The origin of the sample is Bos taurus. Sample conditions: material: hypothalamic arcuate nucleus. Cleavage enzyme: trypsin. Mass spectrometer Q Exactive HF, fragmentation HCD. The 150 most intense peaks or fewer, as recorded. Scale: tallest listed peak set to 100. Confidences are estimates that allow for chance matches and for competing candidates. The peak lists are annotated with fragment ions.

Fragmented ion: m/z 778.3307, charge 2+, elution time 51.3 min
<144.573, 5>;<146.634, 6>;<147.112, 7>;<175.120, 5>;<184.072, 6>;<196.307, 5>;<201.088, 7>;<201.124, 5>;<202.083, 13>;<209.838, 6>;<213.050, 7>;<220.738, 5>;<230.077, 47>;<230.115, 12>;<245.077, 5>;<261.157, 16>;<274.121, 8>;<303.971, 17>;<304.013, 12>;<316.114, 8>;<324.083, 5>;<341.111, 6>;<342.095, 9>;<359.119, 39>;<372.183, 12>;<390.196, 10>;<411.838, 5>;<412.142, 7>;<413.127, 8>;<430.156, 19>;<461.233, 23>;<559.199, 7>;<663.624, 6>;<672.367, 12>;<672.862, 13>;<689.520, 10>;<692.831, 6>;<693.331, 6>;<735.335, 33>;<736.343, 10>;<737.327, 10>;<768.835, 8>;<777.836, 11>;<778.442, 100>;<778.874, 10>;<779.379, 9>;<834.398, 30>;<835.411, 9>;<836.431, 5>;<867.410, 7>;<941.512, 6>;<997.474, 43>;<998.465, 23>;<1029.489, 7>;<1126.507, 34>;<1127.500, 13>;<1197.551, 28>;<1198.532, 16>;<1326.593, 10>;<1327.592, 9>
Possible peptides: no peptide assigned
Measured neutral mass: 1554.647 Da